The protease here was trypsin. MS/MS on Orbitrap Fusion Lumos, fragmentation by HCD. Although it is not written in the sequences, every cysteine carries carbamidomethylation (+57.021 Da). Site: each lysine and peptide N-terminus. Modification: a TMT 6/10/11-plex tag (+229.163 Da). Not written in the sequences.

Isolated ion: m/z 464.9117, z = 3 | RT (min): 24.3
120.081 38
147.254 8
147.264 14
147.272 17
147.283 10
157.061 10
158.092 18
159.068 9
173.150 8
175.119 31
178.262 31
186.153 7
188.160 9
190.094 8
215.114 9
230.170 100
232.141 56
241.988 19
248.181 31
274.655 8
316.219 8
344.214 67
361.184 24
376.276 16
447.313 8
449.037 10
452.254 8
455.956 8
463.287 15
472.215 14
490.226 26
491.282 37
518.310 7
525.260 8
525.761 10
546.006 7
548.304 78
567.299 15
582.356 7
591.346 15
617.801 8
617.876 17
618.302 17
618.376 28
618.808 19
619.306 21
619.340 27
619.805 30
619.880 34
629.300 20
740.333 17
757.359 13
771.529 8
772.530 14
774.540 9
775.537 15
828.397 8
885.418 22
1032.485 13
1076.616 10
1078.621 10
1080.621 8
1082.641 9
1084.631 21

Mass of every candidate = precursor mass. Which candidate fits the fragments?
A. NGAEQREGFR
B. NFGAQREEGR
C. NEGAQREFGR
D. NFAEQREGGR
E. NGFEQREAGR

B fits best. Matched ions (b and y): 3 for A, 10 for B, 4 for C, 5 for D and 5 for E.

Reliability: near certain, 99%
Peak labels: {"120.081": "imm F", "158.092": "y1-NH3", "175.119": "y1", "215.114": "y2-NH3", "230.170": "cleaved tag", "232.141": "y2", "316.219": "a1", "344.214": "b1", "361.184": "y3", "452.254": "b6²⁺", "463.287": "a2", "472.215": "y4-H2O", "490.226": "y4", "491.282": "b2", "525.260": "y9²⁺", "525.761": "y9²⁺+i", "548.304": "b3", "591.346": "a4", "619.340": "b4", "629.300": "y5-NH3", "757.359": "y6-NH3", "828.397": "y7-NH3", "885.418": "y8-NH3", "1032.485": "y9-NH3"}